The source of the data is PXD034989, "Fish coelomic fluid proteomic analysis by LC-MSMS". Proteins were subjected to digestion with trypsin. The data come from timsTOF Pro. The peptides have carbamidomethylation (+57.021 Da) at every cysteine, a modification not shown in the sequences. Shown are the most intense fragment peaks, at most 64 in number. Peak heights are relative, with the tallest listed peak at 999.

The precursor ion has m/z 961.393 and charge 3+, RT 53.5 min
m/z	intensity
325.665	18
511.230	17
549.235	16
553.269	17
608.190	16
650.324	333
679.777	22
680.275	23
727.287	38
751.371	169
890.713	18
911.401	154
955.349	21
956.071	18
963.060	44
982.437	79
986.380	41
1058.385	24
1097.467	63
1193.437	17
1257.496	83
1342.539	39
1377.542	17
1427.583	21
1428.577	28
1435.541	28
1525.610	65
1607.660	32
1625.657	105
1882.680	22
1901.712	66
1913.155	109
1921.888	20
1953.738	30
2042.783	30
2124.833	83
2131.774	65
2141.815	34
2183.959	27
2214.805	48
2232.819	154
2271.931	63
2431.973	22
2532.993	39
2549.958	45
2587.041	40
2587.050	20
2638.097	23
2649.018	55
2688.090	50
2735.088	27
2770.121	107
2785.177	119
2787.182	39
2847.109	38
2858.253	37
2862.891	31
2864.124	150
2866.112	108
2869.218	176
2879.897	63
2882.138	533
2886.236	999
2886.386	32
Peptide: FSDTCFLDHDSQATCDACTPGYTGR (prob. 90%)
Calculated monoisotopic mass: 2881.1378 Da | Share of listed intensity explained: 45% | Backbone bonds with an ion: 15 of 24 | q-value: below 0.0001 | Observed mass: 2881.157 Da
Assignments: 325.665: y6²⁺ | 549.235: y10²⁺ | 553.269: y5 | 650.324: y6 | 679.777: y12²⁺ | 680.275: y12²⁺ isotope | 727.287: b12²⁺ | 751.371: y7 | 911.401: y8 | 982.437: y9 | 986.380: b8 | 1097.467: y10 | 1257.496: y11 | 1435.541: b12-H2O | 1607.660: b14-H2O | 1625.657: b14 | 1882.680: b16-H2O | 1953.738: b17-H2O | 2131.774: b18 | 2214.805: b19-H2O | 2232.819: b19 | 2271.931: y20 | 2431.973: y21 | 2532.993: y22 | 2549.958: b22 | 2735.088: y24 | 2882.138: parent